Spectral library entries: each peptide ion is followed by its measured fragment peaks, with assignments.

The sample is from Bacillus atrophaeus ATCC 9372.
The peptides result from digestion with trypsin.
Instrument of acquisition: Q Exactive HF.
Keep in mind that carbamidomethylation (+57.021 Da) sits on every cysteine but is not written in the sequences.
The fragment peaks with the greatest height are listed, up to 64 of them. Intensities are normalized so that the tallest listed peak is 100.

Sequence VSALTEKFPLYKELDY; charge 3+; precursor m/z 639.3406
136.075	53	immonium Y
157.133	21	internal AL-CO
159.076	11	internal SA
159.113	62	a2
165.054	30	?
169.097	60	b2-H2O
182.081	41	y1
183.149	18	internal PL-CO
185.128	14	internal AL
187.107	49	b2
195.112	15	?
197.127	11	internal LT-H2O
211.143	15	internal PL
215.138	13	internal LT
231.096	13	internal TE
240.134	100	b3-H2O
258.144	40	b3
272.159	16	internal SAL
292.164	20	internal YK
297.106	27	y2
343.233	12	a4
355.196	13	?
359.194	21	internal TEK
371.227	14	b4
373.207	12	internal SALT
374.206	16	internal PLY
405.210	11	internal EKF
421.206	11	internal YKE
484.241	14	?
486.253	15	internal KELD
502.304	11	internal PLYK
506.259	34	internal TEKF
520.765	11	y8²⁺
521.269	11	y8²⁺ M+1
534.287	14	internal LYKE
601.323	11	b6
619.340	13	?
631.344	20	internal PLYKE
649.309	21	y5-H2O
667.328	47	y5
672.365	11	?
690.385	23	?
717.394	10	?
744.426	34	internal PLYKEL
745.418	11	?
759.398	10	?
760.399	12	?
773.393	21	y12²⁺
775.412	12	?
777.410	27	?
818.429	14	?
829.928	14	y13²⁺
830.393	54	y6
859.452	49	b8-NH3
865.449	14	y14²⁺
865.956	20	y14²⁺ M+1
876.480	27	b8
891.492	11	?
908.976	23	y15²⁺
943.466	14	y7
1006.511	17	?
1007.535	14	?
1040.528	100	y8
1187.603	33	y9
Probability: 0.99

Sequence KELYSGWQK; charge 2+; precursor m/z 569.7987
84.045	12	immonium E-H2O
84.081	100	immonium K-NH3
86.097	26	immonium L/I
100.338	4	?
101.071	11	immonium Q
101.107	6	a1
102.055	22	immonium E
106.991	5	?
110.072	5	?
116.615	4	?
117.066	13	?
119.812	5	?
120.081	10	?
129.092	6	?
129.102	100	y1-H2O
130.049	5	?
130.086	15	y1-NH3
136.075	10	immonium Y
145.061	30	?
145.071	6	?
147.112	19	y1
149.853	5	?
159.076	7	?
161.014	4	?
168.866	5	?
187.070	6	?
189.904	5	?
197.127	9	?
213.160	9	?
239.552	5	?
240.133	17	b2-H2O
242.185	11	?
243.134	5	?
256.093	6	?
258.144	17	b2
274.102	43	?
275.170	8	y2
294.179	16	?
303.427	8	?
332.691	20	?
379.040	5	?
510.251	16	?
518.272	8	y4
561.279	16	parent-NH3²⁺
567.319	10	?
605.300	11	y5
638.313	7	?
639.305	6	?
678.333	6	b6
752.357	44	?
768.365	16	y6
864.428	9	b7
865.442	27	?
866.431	6	?
881.450	28	y7
909.643	5	?
925.031	5	?
938.421	7	?
1010.489	26	y8
Probability: 0.99

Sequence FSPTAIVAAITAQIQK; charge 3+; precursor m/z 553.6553
120.081	61	immonium F
120.432	9	?
129.102	24	y1-H2O
130.087	11	y1-NH3
136.075	21	?
142.109	9	?
147.113	24	y1
157.133	27	?
162.090	8	?
173.092	9	internal TA
173.128	41	?
183.114	8	?
183.149	22	?
197.129	10	internal IT-H2O
199.108	10	internal PT
201.123	17	?
207.113	33	a2
215.137	8	internal IT
235.108	22	b2
240.135	9	?
242.149	12	internal QI
252.135	11	internal PTA-H2O
257.161	9	y2-H2O
258.145	13	y2-NH3
270.145	25	internal PTA
275.171	13	y2
301.150	23	internal TAQ
328.146	8	?
355.232	12	internal AIVA
383.230	19	internal PTAI
388.258	17	y3
410.750	10	?
414.236	13	internal ITAQ
415.314	8	?
504.240	11	b5
516.313	12	y4
547.341	9	?
559.293	10	?
587.348	42	y5
589.340	9	?
599.326	10	b6-H2O
617.322	27	b6
624.371	25	?
671.374	11	y6-NH3
688.399	100	y6
695.849	10	?
787.445	11	b8
801.483	28	y7
872.514	19	y8
933.367	10	?
943.558	24	y9
Probability: 0.99

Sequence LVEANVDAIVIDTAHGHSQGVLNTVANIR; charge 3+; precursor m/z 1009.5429
213.159	43	b2
229.118	6	internal VE
244.165	7	?
297.117	10	internal EAN-H2O
300.153	6	internal VEA
315.128	10	internal EAN
342.201	20	b3
368.190	5	?
381.213	6	?
386.201	5	internal NTVA
413.239	13	b4
414.195	7	internal VEAN
473.281	8	y4
482.257	8	?
499.286	5	a5
510.253	14	b5-NH3
513.265	7	?
527.280	15	b5
581.329	8	?
609.319	11	b6-NH3
626.347	11	b6
673.396	5	y6
696.324	5	?
713.341	7	?
787.430	10	y7
801.919	17	y15²⁺
812.418	6	b8
837.444	8	y16²⁺
879.455	6	y17-NH3²⁺
887.969	23	y17²⁺
900.538	13	y8
925.489	7	b9
945.479	21	y18²⁺
946.468	10	?
993.492	8	y19-NH3²⁺
1002.024	39	y19²⁺
1003.511	10	?
1043.037	8	y20-NH3²⁺
1051.557	72	y20²⁺
1056.605	11	y10
1108.100	37	y21²⁺
1143.621	36	y22²⁺
1184.652	9	y11
1192.116	10	y23-H2O²⁺
1193.098	10	?
1201.134	100	y23²⁺
1250.661	30	y24²⁺
1271.705	19	y12
1272.687	10	?
1300.146	6	?
1307.691	30	y25²⁺
1309.172	13	?
1334.682	8	y26-NH3²⁺
1343.211	23	y26²⁺
1344.192	20	?
1398.707	8	y27-H2O²⁺
1399.229	13	y27-NH3²⁺
1399.693	16	?
1407.706	33	y27²⁺
1409.760	13	?
1465.782	28	y14
1467.762	5	?
1602.826	13	y15
1889.935	6	y18
Probability: 0.99

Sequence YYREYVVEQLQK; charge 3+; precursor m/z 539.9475
120.081	19	?
129.066	19	?
129.102	72	y1-H2O
130.086	22	y1-NH3
136.075	91	immonium Y
147.112	32	y1
152.034	10	?
167.055	8	?
169.060	28	?
175.119	30	?
186.087	43	?
186.124	14	?
201.122	12	?
228.134	9	?
240.097	12	?
242.149	11	?
257.126	9	?
257.160	8	y2-H2O
258.113	9	?
258.144	23	y2-NH3
275.172	20	y2
296.195	11	?
297.121	8	?
299.062	15	?
299.138	13	a2
300.061	23	?
301.057	28	?
353.183	15	?
357.175	17	internal VEQ
362.031	8	?
374.176	53	?
388.256	15	y3
418.036	11	?
423.710	62	?
466.237	9	?
483.235	8	b3
499.289	11	y4-NH3
508.262	11	?
515.594	8	?
516.312	21	y4
530.795	14	?
543.789	27	?
612.279	23	b4
625.828	8	?
627.343	17	y5-H2O
645.358	62	y5
653.832	13	?
654.342	14	?
682.342	61	?
711.345	12	?
717.860	100	?
727.389	11	y6-NH3
727.885	14	y11²⁺
744.423	57	y6
747.346	21	a5
775.337	74	b5
811.400	8	?
819.413	12	?
846.407	37	?
874.413	71	b6
899.455	14	?
973.468	12	b7
1102.522	10	b8
1145.593	8	?
Probability: 0.99

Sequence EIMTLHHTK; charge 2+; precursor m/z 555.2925
84.081	20	immonium K-NH3
104.053	28	immonium M
110.071	22	immonium H
118.508	17	?
119.086	24	?
197.128	19	?
215.138	100	a2
243.132	43	b2
257.206	16	?
309.450	19	?
330.125	18	?
385.221	27	y3
425.221	19	y7-H2O²⁺
434.222	17	y7²⁺
439.198	23	?
522.279	28	y4
546.288	23	parent-H2O²⁺
736.410	32	y6
867.451	58	y7
868.465	21	?
Probability: 0.99